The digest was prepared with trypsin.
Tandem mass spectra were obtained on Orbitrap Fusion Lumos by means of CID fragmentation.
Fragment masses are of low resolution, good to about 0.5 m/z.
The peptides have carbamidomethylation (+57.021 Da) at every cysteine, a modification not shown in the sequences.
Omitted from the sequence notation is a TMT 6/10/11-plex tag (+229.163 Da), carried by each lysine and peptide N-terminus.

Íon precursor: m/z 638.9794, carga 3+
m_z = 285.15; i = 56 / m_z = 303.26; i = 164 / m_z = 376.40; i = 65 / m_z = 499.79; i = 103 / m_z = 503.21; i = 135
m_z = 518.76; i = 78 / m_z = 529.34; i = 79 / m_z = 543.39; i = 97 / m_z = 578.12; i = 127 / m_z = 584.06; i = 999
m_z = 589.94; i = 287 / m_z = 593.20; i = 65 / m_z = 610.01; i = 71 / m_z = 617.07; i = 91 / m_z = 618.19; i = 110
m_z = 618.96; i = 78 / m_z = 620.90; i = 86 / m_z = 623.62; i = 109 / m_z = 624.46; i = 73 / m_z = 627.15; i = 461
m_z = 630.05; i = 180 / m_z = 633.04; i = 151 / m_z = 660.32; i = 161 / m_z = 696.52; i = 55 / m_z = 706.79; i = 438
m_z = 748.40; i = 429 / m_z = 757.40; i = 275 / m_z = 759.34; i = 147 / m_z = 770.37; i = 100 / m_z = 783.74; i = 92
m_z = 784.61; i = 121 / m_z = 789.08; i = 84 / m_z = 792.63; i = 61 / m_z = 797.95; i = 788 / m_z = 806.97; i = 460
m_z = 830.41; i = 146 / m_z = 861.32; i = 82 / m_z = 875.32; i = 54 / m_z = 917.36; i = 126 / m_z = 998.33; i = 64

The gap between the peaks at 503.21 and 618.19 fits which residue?
A gap of 114.98 fits aspartate (D), residue mass 115.03.

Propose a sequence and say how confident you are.
AEVMVASHNEDTVHF (99%)

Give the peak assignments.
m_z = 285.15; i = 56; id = y2-18 / m_z = 303.26; i = 164; id = unassigned / m_z = 376.40; i = 65; id = unassigned / m_z = 499.79; i = 103; id = y8^2+ / m_z = 503.21; i = 135; id = y4
m_z = 518.76; i = 78; id = b8-18^2+ / m_z = 529.34; i = 79; id = b3 / m_z = 543.39; i = 97; id = y9^2+ / m_z = 578.12; i = 127; id = unassigned / m_z = 584.06; i = 999; id = b14^3+
m_z = 589.94; i = 287; id = unassigned / m_z = 593.20; i = 65; id = unassigned / m_z = 610.01; i = 71; id = unassigned / m_z = 617.07; i = 91; id = unassigned / m_z = 618.19; i = 110; id = y5
m_z = 618.96; i = 78; id = unassigned / m_z = 620.90; i = 86; id = unassigned / m_z = 623.62; i = 109; id = unassigned / m_z = 624.46; i = 73; id = unassigned / m_z = 627.15; i = 461; id = unassigned
m_z = 630.05; i = 180; id = unassigned / m_z = 633.04; i = 151; id = p-18^3+ / m_z = 660.32; i = 161; id = b4 / m_z = 696.52; i = 55; id = unassigned / m_z = 706.79; i = 438; id = b11^2+
m_z = 748.40; i = 429; id = b12-18^2+ / m_z = 757.40; i = 275; id = b12^2+ / m_z = 759.34; i = 147; id = b5 / m_z = 770.37; i = 100; id = unassigned / m_z = 783.74; i = 92; id = unassigned
m_z = 784.61; i = 121; id = unassigned / m_z = 789.08; i = 84; id = unassigned / m_z = 792.63; i = 61; id = unassigned / m_z = 797.95; i = 788; id = b13-18^2+ / m_z = 806.97; i = 460; id = b13^2+
m_z = 830.41; i = 146; id = b6 / m_z = 861.32; i = 82; id = y7 / m_z = 875.32; i = 54; id = b14^2+ / m_z = 917.36; i = 126; id = b7 / m_z = 998.33; i = 64; id = y8